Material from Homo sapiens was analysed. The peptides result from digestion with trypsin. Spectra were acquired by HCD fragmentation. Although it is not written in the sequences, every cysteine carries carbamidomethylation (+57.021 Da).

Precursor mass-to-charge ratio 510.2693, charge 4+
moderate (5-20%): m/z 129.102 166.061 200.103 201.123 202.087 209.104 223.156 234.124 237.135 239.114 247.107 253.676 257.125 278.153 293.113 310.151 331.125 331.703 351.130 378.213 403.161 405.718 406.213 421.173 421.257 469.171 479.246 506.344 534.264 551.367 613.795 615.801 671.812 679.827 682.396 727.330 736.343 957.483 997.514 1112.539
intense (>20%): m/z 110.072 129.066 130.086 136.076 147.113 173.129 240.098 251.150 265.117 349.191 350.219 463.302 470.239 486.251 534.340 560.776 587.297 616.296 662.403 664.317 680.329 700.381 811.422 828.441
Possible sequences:
- LHVLAQQQYEQLTHAMK: 99%
Chemical formula: C90H144N26O26S
Calculated mass: 2037.0466 Da
Precursor mass error: +0.7 ppm
Assignments:
350.22 → b3
534.34 → b5
251.15 → b2
136.08 → imm. Y
463.30 → b4
587.30 → y5
616.30 → y10-NH3++
147.11 → y1
662.40 → b6
110.07 → imm. H
700.38 → y6
560.78 → y9++
265.12 → YE-CO internal
486.25 → y4
349.19 → y3
130.09 → y1-NH3
828.44 → y7
680.33 → y11-NH3++
470.24 → y8-H2O++
957.48 → y8
129.10 → y1-H2O
331.70 → b6++
615.80 → y10-H2O++
239.11 → TH internal
406.21 → y7-NH3++
421.26 → HVLA internal
506.34 → a5
293.11 → YE internal
278.15 → y2
421.17 → QYE internal
679.83 → y11-H2O++
479.25 → y8++
310.15 → THA internal
209.10 → HA internal
405.72 → y7-H2O++
237.14 → HV internal
403.16 → QYE-H2O internal
200.10 → AQ internal
257.13 → QQ internal
223.16 → a2